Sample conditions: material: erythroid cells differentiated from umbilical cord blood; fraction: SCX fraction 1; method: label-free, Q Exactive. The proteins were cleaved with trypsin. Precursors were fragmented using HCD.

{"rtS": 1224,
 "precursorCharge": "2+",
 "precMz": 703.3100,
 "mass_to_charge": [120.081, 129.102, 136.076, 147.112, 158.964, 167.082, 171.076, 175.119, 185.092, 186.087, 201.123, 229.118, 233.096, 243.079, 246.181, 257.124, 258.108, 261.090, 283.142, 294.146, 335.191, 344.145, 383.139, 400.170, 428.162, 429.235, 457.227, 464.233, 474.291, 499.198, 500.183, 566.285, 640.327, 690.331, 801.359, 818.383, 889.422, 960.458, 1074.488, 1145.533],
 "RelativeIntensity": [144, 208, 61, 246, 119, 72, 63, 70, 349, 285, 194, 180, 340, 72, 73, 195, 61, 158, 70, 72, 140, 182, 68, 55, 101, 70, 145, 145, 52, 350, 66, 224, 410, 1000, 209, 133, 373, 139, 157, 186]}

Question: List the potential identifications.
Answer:
#1 EMANAAQPEESTK (very likely)

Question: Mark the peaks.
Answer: 147.112 [y1+], 335.191 [y3+], 464.233 [y4+], 690.331 [y6+], 818.383 [y7+], 889.422 [y8+], 960.458 [y9+], 1074.488 [y10+], 1145.533 [y11+], 261.090 [b2+], 129.102 [y1-H2O+], 801.359 [y7-NH3+], 243.079 [b2-H2O+], 428.162 [b4-H2O+], 499.198 [b5-H2O+], 500.183 [b5-NH3+], 233.096 [a2+], 186.087 [int(AN)], 257.124 [int(ANA)]